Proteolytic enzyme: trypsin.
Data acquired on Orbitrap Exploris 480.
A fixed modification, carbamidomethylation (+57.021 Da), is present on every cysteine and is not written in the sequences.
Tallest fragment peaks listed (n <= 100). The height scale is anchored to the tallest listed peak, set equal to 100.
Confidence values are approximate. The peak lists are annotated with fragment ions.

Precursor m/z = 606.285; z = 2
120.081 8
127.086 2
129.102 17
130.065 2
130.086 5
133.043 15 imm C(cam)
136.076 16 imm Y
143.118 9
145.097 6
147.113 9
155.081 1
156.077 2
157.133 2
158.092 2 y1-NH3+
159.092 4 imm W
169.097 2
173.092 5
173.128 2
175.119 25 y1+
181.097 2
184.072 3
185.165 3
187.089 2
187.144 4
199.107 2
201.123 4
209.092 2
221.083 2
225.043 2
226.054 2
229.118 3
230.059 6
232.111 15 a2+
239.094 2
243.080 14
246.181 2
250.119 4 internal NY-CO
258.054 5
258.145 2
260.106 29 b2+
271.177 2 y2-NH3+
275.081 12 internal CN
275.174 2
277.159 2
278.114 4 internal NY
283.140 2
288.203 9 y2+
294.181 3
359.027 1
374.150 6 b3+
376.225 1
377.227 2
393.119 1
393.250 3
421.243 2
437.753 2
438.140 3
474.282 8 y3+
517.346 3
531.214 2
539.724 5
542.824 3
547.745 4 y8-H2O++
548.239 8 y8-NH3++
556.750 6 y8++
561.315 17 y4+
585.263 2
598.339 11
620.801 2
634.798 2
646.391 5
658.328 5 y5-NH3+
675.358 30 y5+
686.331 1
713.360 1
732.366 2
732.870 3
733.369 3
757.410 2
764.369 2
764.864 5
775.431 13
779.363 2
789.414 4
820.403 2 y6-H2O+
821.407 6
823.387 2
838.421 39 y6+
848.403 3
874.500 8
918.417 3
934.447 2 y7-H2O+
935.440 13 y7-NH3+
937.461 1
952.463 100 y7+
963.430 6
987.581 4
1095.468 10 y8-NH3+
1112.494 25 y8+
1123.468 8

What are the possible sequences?
VCNYNSWIR (confidence 0.99)

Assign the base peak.
It is y7+ at m/z 952.463: the last 7 residues (NYNSWIR), charge 1+.